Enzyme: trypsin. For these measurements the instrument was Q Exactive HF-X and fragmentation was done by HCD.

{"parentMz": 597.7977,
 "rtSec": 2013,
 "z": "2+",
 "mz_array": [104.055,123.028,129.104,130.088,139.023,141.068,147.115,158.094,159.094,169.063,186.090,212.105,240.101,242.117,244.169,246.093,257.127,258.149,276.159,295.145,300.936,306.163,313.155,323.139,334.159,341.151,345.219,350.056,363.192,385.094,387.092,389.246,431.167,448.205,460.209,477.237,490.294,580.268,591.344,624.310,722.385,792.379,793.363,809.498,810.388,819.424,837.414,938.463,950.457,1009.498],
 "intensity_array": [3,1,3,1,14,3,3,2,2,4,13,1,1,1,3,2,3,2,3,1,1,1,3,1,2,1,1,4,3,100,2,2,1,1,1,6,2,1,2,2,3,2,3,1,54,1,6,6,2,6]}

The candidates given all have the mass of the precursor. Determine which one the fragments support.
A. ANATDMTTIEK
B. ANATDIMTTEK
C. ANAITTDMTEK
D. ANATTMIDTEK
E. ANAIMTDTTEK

ANATDMTTIEK, candidate A.

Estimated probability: 0.99
Assignments:
* 104.055 = Imm-M
* 129.104 = y1-H2O
* 130.088 = y1-NH3
* 147.115 = y1
* 158.094 = a2
* 169.063 = b2-NH3
* 186.090 = b2
* 240.101 = b3-NH3
* 257.127 = b3
* 258.149 = y2-H2O
* 276.159 = y2
* 341.151 = b4-NH3
* 389.246 = y3
* 490.294 = y4
* 591.344 = y5
* 722.385 = y6
* 837.414 = y7
* 938.463 = y8
* 1009.498 = y9